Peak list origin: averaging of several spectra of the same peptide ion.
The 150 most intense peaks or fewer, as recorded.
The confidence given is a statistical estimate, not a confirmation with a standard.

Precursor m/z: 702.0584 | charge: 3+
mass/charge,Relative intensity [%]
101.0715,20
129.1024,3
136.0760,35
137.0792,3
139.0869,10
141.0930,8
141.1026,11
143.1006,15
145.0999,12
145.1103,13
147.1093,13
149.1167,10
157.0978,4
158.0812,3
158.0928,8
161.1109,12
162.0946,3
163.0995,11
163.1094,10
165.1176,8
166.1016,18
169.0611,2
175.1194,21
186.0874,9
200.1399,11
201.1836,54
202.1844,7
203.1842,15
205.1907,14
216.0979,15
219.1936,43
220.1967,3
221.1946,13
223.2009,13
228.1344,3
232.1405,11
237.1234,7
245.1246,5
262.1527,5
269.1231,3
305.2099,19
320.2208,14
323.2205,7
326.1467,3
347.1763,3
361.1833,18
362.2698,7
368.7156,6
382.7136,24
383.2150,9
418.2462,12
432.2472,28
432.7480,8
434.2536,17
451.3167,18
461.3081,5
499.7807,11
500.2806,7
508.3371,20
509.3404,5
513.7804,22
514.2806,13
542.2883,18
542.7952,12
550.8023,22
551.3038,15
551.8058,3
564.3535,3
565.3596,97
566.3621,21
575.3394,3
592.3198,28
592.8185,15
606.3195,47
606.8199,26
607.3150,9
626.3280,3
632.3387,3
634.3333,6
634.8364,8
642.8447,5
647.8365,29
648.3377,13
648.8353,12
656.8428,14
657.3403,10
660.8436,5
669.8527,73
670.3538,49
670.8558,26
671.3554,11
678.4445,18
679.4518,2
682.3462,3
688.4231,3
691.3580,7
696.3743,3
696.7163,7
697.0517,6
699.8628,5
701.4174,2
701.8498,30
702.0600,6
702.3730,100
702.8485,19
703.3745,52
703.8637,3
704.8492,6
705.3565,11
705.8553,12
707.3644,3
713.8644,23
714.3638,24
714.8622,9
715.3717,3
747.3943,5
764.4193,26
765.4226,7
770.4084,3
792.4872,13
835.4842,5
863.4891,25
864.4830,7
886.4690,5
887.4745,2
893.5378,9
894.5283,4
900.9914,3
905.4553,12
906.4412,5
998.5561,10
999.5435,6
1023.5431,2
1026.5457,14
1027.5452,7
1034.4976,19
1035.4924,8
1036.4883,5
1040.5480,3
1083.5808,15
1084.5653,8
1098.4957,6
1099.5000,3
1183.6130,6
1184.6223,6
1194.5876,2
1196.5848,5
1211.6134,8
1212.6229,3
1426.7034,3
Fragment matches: 451.32 y1; 508.34 y2; 565.36 y3; 678.44 y4; 792.49 y5; 893.54 y6; 461.31 b1; 764.42 b4; 382.71 b4^2+; 863.49 b5; 432.25 b5^2+; 1026.55 b6; 513.78 b6^2+; 1083.58 b7; 542.29 b7^2+; 606.32 b8^2+; 656.84 b9^2+; 1426.70 b10; 713.86 b10^2+; 770.41 b11^2+; 747.39 b4-17; 647.84 b9-18^2+; 704.85 b10-18^2+; 705.36 b10-17^2+; 835.48 a5; 998.56 a6; 696.37 precursor-17^3+; 702.06 precursor^3+; 228.13 int IGG; 101.07 imm. Q; 136.08 imm. Y; 305.21 tag ion; 137.08 imm. Y isotope; 383.22 b4^2+ isotope; 432.75 b5^2+ isotope; 509.34 y2 isotope; 514.28 b6^2+ isotope; 542.80 b7^2+ isotope; 566.36 y3 isotope; 606.82 b8^2+ isotope; 607.32 b8^2+ 2nd isotope; 648.34 b9-18^2+ isotope; 648.84 b9-18^2+ 2nd isotope; 657.34 b9^2+ isotope; 679.45 y4 isotope; 696.72 precursor-17^3+ isotope; 697.05 precursor-17^3+ 2nd isotope; 705.86 b10-17^2+ isotope; 714.36 b10^2+ isotope; 714.86 b10^2+ 2nd isotope; 715.37 b10^2+ 3rd isotope; 765.42 b4 isotope; 864.48 b5 isotope; 894.53 y6 isotope; 999.54 a6 isotope; 1027.55 b6 isotope
Rank 1: [iTRAQ8plex]-RSSEVYGQTNIGGK[iTRAQ8plex]
ID confidence: 0.99
Competing matches: none close
Share of listed intensity explained: 42%
Protein match: Glycerol kinase (glpK, P0A6F3)
Order not shown by the fragments: S2-E4

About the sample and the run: In terms of species, the sample is from Escherichia coli. Fragmentation technique: HCD.